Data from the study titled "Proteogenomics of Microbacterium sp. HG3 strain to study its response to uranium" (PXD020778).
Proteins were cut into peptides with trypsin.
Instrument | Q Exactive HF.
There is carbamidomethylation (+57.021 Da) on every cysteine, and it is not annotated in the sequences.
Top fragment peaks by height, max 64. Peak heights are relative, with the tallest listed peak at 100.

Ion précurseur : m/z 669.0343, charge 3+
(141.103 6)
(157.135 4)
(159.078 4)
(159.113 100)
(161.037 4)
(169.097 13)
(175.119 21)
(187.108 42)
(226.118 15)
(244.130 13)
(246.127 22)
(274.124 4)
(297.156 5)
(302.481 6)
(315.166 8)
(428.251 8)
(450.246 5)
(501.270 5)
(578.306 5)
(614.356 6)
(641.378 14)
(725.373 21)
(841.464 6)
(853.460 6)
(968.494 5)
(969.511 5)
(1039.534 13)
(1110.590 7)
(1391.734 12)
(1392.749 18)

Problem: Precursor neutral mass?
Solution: The expression (m/z − 1.00728) × 3 evaluates to 2004.081 Da.

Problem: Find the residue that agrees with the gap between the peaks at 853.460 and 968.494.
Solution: A gap of 115.034 fits aspartate (D), residue mass 115.027.

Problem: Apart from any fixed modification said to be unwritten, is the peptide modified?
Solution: No, none to report.

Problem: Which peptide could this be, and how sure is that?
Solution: SVADKIPALAADKFQGAFR (99%)

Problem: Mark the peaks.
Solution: 159.113: a2+ | 169.097: b2-H2O+ | 175.119: y1+ | 187.108: b2+ | 244.130: internal DK | 315.166: internal ADK | 428.251: internal ADKI | 450.246: y4+ | 501.270: b5+ | 578.306: y5+ | 614.356: b6+ | 725.373: y6+ | 853.460: y7+ | 968.494: y8+ | 1039.534: y9+ | 1391.734: y13+ | 1392.749: y13+ M+1

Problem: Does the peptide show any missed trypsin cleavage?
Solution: The missed-cleavage count is 2, with no cut after K5 and K13.

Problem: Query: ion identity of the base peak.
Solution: The signal at m/z 159.113 corresponds to a2+, namely the first 2 residues (SV), charge 1+, minus CO.